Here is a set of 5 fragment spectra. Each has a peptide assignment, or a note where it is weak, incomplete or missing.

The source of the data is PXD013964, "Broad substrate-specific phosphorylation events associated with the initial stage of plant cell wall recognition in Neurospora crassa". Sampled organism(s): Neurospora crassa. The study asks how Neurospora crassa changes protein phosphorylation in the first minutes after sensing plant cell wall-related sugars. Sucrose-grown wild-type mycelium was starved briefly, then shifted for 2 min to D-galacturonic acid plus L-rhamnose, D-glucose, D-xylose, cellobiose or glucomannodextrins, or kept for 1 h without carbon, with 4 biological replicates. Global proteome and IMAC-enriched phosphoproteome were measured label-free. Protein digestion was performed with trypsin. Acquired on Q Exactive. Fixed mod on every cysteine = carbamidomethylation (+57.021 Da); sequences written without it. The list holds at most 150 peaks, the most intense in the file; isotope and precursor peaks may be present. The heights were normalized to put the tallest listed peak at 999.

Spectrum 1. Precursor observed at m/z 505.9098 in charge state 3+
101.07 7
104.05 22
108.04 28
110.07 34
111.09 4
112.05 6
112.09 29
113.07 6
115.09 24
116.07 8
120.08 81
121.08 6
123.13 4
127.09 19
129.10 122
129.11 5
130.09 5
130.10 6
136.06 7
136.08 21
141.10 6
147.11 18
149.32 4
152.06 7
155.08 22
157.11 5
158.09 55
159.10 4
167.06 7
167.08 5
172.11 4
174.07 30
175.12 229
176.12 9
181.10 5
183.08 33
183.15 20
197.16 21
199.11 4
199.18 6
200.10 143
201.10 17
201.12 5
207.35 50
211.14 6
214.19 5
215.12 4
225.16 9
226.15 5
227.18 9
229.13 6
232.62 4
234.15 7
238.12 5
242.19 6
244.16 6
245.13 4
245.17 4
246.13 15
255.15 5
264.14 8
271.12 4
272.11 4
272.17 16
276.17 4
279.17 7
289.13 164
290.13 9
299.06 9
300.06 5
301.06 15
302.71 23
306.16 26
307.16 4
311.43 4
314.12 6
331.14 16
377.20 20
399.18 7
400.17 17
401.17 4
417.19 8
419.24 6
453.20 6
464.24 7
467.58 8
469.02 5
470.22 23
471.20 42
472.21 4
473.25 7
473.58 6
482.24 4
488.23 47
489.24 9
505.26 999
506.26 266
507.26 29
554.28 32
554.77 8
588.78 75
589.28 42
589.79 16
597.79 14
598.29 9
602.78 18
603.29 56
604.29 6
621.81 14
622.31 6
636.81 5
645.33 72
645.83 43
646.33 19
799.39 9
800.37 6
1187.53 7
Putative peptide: KIS[Phospho]GSFGRPEAMR
Match probability: 0.99
Not ruled out: n/a
Interpreted peaks:
  175.12 y1 +R
  306.16 y2 +M
  377.20 y3 +A
  603.29 y5 +PE
  482.24 y8^2+ +FGR
  554.28 y10^2+ +GS
  242.19 b2 +KI
  157.11 y1-H2O
  158.09 y1-NH3
  289.13 y2-NH3
  488.23 y4-H2O
  799.39 y7-NH3
  588.78 y11-H3PO4^2+
  645.33 y12-H3PO4^2+
  225.16 b2-NH3
  214.19 a2
  473.25 p-H3PO4^3+
  104.05 imm. M
  112.09 imm. R-NH3
  120.08 imm. F
  129.11 imm. R
  121.08 imm. F isotope
  159.10 y1-NH3 isotope
  176.12 y1 isotope
  290.13 y2-NH3 isotope
  307.16 y2 isotope
  473.58 p-H3PO4^3+ isotope
  489.24 y4-H2O isotope
  589.28 y11-H3PO4^2+ isotope
  589.79 y11-H3PO4^2+ 2nd isotope
  604.29 y5 isotope
  645.83 y12-H3PO4^2+ isotope

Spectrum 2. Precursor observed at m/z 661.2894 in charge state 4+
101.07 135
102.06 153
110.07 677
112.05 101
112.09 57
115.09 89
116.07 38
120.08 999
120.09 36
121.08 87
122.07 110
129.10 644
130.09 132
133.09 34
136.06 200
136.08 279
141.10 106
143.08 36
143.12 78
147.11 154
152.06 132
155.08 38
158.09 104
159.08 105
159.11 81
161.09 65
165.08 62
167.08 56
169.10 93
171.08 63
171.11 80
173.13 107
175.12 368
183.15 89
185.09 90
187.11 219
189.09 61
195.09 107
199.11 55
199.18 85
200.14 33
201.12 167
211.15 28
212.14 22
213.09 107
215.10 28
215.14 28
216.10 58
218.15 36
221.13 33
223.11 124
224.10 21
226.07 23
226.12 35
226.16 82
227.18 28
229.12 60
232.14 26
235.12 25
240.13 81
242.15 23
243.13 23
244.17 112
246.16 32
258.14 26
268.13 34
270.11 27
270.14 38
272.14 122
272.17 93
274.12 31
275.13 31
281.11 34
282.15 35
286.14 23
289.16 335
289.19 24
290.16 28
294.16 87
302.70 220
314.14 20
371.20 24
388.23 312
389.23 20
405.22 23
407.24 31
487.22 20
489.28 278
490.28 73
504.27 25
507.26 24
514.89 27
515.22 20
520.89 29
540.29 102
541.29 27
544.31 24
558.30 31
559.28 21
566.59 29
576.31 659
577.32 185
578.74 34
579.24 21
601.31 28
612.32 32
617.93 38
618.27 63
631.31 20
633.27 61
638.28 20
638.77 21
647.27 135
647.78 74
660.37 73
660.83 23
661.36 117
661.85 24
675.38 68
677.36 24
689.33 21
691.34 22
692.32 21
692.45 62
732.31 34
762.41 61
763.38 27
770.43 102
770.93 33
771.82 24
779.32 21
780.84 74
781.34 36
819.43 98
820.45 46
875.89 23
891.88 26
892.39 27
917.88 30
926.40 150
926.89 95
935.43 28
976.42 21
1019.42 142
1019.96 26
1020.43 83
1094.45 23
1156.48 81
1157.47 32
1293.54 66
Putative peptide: DRNYS[Phospho]NATDHHPSTFGSVSTVGGR
Match probability: 0.85
Not ruled out: DRNYSNAT[Phospho]DHHPSTFGSVSTVGGR (prob. 0.15)
Localization is not certain.
Interpreted peaks under the best match:
  175.12 y1 +R
  232.14 y2 +G
  289.16 y3 +G
  388.23 y4 +V
  489.28 y5 +T
  576.31 y6 +S
  675.38 y7 +V
  762.41 y8 +S
  819.43 y9 +G
  763.38 y15^2+
  272.14 b2 +DR
  275.13 b4^2+ +NY
  158.09 y1-NH3
  371.20 y4-NH3
  558.30 y6-H2O
  618.27 b5-H3PO4
  732.31 b6-H3PO4
  1019.42 b9-H3PO4
  1156.48 b10-H3PO4
  578.74 b10-H3PO4^2+
  1293.54 b11-H3PO4
  647.27 b11-H3PO4^2+
  891.88 b16-H3PO4^2+
  159.11 SV-CO internal
  161.09 ST-CO internal
  167.08 PS-H2O internal
  169.10 SV-H2O internal
  171.08 ST-H2O internal
  173.13 TV-CO internal
  185.09 PS internal
  187.11 SV internal
  189.09 ST internal
  201.12 TV internal
  235.12 HP internal
  240.13 TVG-H2O internal
  258.14 TVG internal
  268.13 PST-H2O internal
  286.14 PST internal
  110.07 imm. H
  112.09 imm. R-NH3
  120.08 imm. F
  136.08 imm. Y
  121.08 imm. F isotope
  290.16 y3 isotope
  389.23 y4 isotope
  490.28 y5 isotope
  577.32 y6 isotope
  579.24 b10-H3PO4^2+ isotope
  647.78 b11-H3PO4^2+ isotope
  1020.43 b9-H3PO4 isotope

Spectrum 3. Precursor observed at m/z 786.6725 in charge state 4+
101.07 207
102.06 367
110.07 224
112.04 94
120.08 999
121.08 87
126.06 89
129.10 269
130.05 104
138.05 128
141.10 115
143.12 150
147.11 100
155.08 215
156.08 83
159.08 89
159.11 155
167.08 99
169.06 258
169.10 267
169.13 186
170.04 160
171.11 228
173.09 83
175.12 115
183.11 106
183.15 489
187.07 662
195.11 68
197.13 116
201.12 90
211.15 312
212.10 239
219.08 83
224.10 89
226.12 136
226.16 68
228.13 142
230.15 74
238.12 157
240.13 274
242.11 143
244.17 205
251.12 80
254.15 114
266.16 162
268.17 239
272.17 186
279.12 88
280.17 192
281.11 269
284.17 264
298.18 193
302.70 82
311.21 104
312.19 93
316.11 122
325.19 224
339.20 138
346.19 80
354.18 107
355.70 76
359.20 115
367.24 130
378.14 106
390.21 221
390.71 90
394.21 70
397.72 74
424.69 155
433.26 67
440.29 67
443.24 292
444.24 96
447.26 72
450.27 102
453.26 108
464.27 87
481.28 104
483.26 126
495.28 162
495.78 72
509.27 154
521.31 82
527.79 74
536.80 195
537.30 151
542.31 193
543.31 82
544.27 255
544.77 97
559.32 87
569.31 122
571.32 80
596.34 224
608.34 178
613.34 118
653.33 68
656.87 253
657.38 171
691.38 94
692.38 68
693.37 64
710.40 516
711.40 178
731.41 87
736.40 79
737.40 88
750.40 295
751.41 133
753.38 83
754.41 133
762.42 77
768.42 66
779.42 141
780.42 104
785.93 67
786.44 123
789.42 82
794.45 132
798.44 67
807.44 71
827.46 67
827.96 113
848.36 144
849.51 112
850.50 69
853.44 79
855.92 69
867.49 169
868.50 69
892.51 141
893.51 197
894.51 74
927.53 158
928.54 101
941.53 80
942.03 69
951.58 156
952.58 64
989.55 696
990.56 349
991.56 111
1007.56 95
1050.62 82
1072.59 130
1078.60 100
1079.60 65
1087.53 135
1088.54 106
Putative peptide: VATPNISALPLSPGSPGIVTAIPLS[Phospho]PAVGNPR
Match probability: 0.90
Not ruled out: n/a
Interpreted peaks:
  175.12 y1 +R
  272.17 y2 +P
  443.24 y4 +GN
  542.31 y5 +V
  613.34 y6 +A
  710.40 y7 +P
  355.70 y7^2+
  1087.53 y10 +PLS[Phospho]
  544.27 y10^2+
  171.11 b2 +VA
  483.26 b5 +TPN
  596.34 b6 +I
  754.41 b8 +SA
  867.49 b9 +L
  693.37 y7-NH3
  779.42 y8-H3PO4
  390.21 y8-H3PO4^2+
  892.51 y9-H3PO4
  989.55 y10-H3PO4
  495.28 y10-H3PO4^2+
  941.53 y20-H3PO4^2+
  254.15 b3-H2O
  143.12 a2
  244.17 a3
  224.10 SPG-H2O internal
  228.13 AVG internal
  242.11 SPG internal
  268.17 PGI internal
  280.17 PLS-H2O internal
  298.18 PLS internal
  325.19 PNI internal
  378.14 PLS[Phospho] internal
  509.27 PGSPGI internal
  390.71 y8-H3PO4^2+ isotope
  444.24 y4 isotope
  495.78 y10-H3PO4^2+ isotope
  543.31 y5 isotope
  544.77 y10^2+ isotope
  711.40 y7 isotope
  780.42 y8-H3PO4 isotope
  868.50 b9 isotope
  942.03 y20-H3PO4^2+ isotope
  990.56 y10-H3PO4 isotope
  991.56 y10-H3PO4 2nd isotope
  1088.54 y10 isotope

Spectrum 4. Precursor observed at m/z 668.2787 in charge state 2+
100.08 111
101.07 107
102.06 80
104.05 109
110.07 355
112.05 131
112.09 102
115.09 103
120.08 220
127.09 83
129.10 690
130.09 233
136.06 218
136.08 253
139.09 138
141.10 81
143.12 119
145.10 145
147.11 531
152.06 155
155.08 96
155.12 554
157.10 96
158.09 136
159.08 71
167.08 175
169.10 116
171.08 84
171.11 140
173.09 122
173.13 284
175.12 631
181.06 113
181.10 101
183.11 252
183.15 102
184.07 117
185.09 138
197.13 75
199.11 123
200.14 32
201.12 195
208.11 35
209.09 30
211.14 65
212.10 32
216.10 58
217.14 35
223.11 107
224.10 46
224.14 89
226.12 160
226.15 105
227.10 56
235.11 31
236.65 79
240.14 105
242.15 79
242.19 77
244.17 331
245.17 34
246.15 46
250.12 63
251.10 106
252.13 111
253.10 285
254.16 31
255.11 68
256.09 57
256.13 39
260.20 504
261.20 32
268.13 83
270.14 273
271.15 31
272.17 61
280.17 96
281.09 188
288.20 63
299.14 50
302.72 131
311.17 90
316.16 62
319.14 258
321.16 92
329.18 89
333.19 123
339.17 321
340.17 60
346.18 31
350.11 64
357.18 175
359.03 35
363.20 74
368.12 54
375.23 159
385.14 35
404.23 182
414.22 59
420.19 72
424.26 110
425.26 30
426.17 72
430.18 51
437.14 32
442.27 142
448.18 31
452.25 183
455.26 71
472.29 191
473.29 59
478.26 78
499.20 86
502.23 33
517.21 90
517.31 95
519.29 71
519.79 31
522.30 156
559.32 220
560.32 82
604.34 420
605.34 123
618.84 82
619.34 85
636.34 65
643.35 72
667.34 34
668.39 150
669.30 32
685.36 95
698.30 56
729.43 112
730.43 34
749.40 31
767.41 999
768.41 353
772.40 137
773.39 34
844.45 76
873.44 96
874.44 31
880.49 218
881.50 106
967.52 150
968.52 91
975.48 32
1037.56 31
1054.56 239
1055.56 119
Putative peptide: [Gln->pyro-Glu]-QSS[Phospho]PTSYFDLK
Match probability: 0.55
Not ruled out: [Gln->pyro-Glu]-QS[Phospho]SPTSYFDLK (prob. 0.40)
Localization is not certain.
Interpreted peaks under the best match:
  147.11 y1 +K
  260.20 y2 +L
  375.23 y3 +D
  522.30 y4 +F
  685.36 y5 +Y
  772.40 y6 +S
  873.44 y7 +T
  129.10 y1-H2O
  130.09 y1-NH3
  242.19 y2-H2O
  181.06 b2-H2O
  171.08 a2
  101.07 imm. Q
  120.08 imm. F
  136.08 imm. Y
  261.20 y2 isotope
  874.44 y7 isotope

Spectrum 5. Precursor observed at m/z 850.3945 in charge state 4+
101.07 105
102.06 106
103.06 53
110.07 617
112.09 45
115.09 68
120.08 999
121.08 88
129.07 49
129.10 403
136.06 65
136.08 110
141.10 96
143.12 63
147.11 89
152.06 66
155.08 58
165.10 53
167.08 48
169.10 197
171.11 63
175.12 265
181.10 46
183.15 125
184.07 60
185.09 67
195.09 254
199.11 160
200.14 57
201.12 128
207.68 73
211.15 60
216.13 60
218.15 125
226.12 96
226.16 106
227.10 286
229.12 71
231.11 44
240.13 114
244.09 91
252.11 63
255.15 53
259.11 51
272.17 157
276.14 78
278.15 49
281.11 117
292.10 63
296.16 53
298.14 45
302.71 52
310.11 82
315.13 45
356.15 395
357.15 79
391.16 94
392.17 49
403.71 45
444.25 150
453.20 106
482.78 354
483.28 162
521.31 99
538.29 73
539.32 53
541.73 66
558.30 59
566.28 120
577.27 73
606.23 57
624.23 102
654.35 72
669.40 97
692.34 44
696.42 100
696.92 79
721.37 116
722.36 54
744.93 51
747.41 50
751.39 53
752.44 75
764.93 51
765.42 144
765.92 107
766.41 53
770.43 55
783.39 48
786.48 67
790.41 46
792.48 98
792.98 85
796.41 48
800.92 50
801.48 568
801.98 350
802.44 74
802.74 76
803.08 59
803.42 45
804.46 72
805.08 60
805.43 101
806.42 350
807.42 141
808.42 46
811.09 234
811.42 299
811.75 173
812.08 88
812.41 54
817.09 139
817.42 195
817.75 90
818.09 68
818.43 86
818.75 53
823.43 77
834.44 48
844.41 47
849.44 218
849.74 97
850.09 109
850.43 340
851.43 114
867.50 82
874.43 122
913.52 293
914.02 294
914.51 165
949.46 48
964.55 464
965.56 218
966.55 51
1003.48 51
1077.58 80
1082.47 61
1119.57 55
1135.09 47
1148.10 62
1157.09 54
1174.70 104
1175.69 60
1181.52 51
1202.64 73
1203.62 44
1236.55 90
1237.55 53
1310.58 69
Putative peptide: KPALEDEDS[Phospho]DVEFQDAPEEPIPPTPKPEAK
Match probability: 0.99
Not ruled out: n/a
Interpreted peaks:
  147.11 y1 +K
  218.15 y2 +A
  444.25 y4 +PE
  669.40 y6 +PK
  770.43 y7 +T
  867.50 y8 +P
  964.55 y9 +P
  482.78 y9^2+
  1174.70 y11 +PI
  765.42 y14^2+ +PEE
  800.92 y15^2+ +A
  226.16 b2 +KP
  539.32 b5 +ALE
  654.35 b6 +D
  783.39 b7 +E
  129.10 y1-H2O
  200.14 y2-H2O
  201.12 y2-NH3
  752.44 y7-H2O
  521.31 b5-H2O
  1082.47 b10-H3PO4
  541.73 b10-H3PO4^2+
  1181.52 b11-H3PO4
  1310.58 b12-H3PO4
  278.15 PPT-H2O internal
  296.16 PPT internal
  298.14 APE internal
  315.13 QDA internal
  356.15 PEE internal
  453.20 PEEP internal
  566.28 PEEPI internal
  101.07 imm. Q
  102.06 imm. E
  120.08 imm. F
  121.08 imm. F isotope
  357.15 PEE internal isotope
  483.28 y9^2+ isotope
  965.56 y9 isotope
  1175.69 y11 isotope